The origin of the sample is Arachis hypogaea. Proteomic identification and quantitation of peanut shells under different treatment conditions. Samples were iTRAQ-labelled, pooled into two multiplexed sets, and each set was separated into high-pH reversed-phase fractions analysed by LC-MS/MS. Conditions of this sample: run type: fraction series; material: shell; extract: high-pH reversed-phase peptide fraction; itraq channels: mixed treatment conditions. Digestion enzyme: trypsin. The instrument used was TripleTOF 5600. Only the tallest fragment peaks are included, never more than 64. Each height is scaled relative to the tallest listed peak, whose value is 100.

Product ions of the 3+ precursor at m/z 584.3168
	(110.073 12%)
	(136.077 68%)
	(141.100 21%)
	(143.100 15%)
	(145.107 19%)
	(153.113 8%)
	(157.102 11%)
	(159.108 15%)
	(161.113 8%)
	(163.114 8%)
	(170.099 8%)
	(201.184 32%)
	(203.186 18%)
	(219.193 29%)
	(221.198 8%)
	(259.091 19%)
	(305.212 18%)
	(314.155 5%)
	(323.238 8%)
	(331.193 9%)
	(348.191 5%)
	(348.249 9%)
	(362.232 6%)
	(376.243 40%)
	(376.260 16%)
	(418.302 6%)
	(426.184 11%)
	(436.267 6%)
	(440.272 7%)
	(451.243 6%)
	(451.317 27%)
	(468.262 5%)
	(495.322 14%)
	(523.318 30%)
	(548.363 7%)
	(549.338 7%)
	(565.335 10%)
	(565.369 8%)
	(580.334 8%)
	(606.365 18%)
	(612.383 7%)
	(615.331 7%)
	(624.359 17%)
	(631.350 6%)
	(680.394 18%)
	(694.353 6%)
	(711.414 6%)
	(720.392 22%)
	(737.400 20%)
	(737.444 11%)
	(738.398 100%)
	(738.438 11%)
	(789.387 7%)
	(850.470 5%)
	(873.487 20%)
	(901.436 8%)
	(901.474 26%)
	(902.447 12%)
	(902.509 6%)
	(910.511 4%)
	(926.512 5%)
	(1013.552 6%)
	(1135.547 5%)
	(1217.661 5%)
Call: [iTRAQ8plex]-AFTNYLGDNK[iTRAQ8plex], 99%
Elemental formula: C65[13C]14H123N19[15N]2O23 | Mass error: -12.9 ppm | Observed mass: 1749.929 Da
Annotated peaks:
imm(Y) 136.08
tag ion 305.21
a1 348.25
b1 376.24
y1 451.32
a2 495.32
b2 523.32
y2 565.37
b3-H2O 606.37
b3 624.36
y3 680.39
b4-H2O 720.39
y4 737.40
b4 738.40
b5 901.47
y6 1013.55